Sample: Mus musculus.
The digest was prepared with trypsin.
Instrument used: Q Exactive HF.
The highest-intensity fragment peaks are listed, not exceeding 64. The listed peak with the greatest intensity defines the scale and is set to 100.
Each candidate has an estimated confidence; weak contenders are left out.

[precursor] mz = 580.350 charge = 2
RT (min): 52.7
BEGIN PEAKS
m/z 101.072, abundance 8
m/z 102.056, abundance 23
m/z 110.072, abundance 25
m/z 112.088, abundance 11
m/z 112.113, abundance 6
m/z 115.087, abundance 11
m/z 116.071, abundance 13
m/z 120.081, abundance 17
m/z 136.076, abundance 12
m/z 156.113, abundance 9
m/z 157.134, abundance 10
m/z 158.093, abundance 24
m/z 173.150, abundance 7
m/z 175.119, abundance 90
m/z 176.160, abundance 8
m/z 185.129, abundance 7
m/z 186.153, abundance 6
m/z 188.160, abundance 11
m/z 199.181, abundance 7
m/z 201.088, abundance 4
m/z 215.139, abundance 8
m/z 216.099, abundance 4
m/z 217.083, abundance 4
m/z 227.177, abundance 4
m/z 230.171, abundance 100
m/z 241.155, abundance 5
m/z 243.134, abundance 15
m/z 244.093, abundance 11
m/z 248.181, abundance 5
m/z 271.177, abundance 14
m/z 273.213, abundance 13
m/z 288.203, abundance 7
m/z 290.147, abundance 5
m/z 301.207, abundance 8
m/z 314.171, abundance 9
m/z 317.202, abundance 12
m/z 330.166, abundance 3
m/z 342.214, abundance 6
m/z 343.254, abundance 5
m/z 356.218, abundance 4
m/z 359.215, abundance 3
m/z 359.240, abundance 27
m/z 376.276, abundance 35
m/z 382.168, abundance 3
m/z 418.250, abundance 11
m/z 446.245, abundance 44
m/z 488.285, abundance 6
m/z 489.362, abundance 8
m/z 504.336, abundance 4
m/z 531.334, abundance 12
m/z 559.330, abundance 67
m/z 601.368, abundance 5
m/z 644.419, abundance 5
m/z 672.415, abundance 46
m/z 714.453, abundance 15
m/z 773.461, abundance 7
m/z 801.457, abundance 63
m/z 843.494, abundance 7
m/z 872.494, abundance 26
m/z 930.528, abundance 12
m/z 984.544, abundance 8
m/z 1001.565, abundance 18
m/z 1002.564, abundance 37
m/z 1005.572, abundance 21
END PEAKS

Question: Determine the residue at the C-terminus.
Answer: It is arginine (R).

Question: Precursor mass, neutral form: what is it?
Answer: M = (m/z − 1.00728) × 2 = 1158.685 Da.

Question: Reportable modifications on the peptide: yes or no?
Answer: Yes. What should be reported: a TMT 6/10/11-plex tag on the N-terminus.

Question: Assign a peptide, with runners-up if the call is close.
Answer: [+229.1629]-SELIEAIR [99%]

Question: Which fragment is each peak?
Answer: whole tag (230.171), y1 (175.119), b3 (559.330), b5 (801.457), b4 (672.415), b2 (446.245), y3 (359.240), b6 (872.494), y1-NH3 (158.093), immonium E (102.056), int EL (243.134), y6 (714.453), y2-NH3 (271.177), b1 (317.202), a3 (531.334), immonium R-NH3 (112.088), a2 (418.250), int AI-CO (157.134), int IEA (314.171), int EL-CO (215.139), a5 (773.461), y7 (843.494), y2 (288.203), int LI-CO (199.181), int AI (185.129), y4 (488.285), y3-NH3 (342.214), y5 (601.368), a4 (644.419), int ELI (356.218), int EA (201.088), int LI (227.177)

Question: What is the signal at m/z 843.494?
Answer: The peak at m/z 843.494 is y7: the last 7 residues (ELIEAIR), charge 1+.

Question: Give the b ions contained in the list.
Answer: b1, b2, b3, b4, b5 and b6.

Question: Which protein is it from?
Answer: Pumilio homolog 3 (Pum3, Q8BKS9), residues 344 to 351; number of other genes with the same peptide: 1.

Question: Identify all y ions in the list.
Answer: y1, y2, y3, y4, y5, y6 and y7.